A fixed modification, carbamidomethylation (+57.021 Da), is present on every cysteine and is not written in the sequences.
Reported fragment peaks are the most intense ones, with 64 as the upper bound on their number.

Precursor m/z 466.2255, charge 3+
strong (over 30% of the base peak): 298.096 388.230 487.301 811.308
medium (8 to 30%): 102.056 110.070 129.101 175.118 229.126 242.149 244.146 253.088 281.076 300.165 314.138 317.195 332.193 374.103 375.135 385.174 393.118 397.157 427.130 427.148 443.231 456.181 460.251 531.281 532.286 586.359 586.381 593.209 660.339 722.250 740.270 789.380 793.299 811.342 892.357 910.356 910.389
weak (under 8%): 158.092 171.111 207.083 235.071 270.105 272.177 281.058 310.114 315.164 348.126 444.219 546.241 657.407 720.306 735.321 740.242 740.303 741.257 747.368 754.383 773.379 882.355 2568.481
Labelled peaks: y1 (175.12), y3 (317.20), y4 (388.23), y5 (487.30), y5++ (244.15), y6 (586.36), y7 (657.41), b2 (298.10), b3 (427.15), b6 (740.27), b7 (811.31), b8 (910.36), y1-NH3 (158.09), y2-NH3 (229.13), y3-NH3 (300.17), b5-H2O (593.21), b6-H2O (722.25), b7-H2O (793.30), b7-H2O++ (397.16), b8-H2O (892.36), a2 (270.11), int(AV) (171.11), int(VAA) (242.15), int(EPS) (314.14), int(PSEA) (385.17), imm E (102.06), imm H (110.07)
Ranking:
1) CHEPSEAVVAAAR	confident
Elemental formula: C57H93N19O20S; Calculated mass: 1395.6565 Da; Matched intensity: 61%; Cleavages seen: 8 of 12; Precursor neutral mass: 1395.655 Da; Order not fixed by the main ion series: C1-H2, P4-E6

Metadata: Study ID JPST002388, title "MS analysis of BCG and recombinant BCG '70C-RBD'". Sample conditions: organism: Mycobacterium bovis BCG; medium: Sauton medium; extract: SDS-PAGE gel band, in-gel trypsin digest. Enzyme: trypsin. The measurements were made on TripleTOF 5600.